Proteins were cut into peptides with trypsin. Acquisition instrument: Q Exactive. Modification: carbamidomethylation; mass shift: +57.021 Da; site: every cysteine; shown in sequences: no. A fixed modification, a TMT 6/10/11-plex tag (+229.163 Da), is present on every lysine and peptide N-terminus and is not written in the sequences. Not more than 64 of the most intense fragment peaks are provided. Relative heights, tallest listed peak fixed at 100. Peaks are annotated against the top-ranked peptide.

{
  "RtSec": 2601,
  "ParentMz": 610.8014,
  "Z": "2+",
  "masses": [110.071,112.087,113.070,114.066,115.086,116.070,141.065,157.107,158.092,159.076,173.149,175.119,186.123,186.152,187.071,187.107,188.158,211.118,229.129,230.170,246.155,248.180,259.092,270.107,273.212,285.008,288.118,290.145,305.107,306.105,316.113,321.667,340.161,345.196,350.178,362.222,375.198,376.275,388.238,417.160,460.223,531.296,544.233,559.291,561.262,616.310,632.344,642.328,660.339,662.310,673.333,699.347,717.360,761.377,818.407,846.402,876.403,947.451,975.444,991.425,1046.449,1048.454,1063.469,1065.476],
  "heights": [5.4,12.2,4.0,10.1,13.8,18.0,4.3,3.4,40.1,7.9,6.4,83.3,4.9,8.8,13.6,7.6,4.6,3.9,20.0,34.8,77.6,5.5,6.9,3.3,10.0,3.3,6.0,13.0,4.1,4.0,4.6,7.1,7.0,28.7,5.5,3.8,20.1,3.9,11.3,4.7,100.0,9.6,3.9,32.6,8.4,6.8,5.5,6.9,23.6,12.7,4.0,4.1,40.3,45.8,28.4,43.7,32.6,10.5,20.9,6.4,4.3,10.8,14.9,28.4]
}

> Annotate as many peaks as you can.
175.119 y1 +R; 246.155 y2 +A; 375.198 y3 +E; 561.262 y5 +GE; 662.310 y6 +T; 761.377 y7 +V; 876.403 y8 +D; 345.196 b1 +D; 460.223 b2 +D; 559.291 b3 +V; 660.339 b4 +T; 717.360 b5 +G; 846.402 b6 +E; 975.444 b7 +E; 157.107 y1-H2O; 158.092 y1-NH3; 229.129 y2-NH3; 544.233 y5-NH3; 642.328 b4-H2O; 699.347 b5-H2O; 531.296 a3; 632.344 a4; 818.407 a6; 947.451 a7; 141.065 int. TG-H2O; 159.076 int. TG; 187.071 int. GE; 259.092 int. EE; 270.107 int. TGE-H2O; 288.118 int. TGE; 316.113 int. GEE; 417.160 int. TGEE; 112.087 imm. R-NH3; 230.170 cleaved tag

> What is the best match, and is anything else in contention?
DDVTGEEAR (very strong)

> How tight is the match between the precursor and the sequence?
Compared with the calculated m/z (610.8015), the error amounts to -0.1 ppm.

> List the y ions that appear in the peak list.
y1, y2, y3, y5, y6, y7 and y8.

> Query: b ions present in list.
b1, b2, b3, b4, b5, b6 and b7.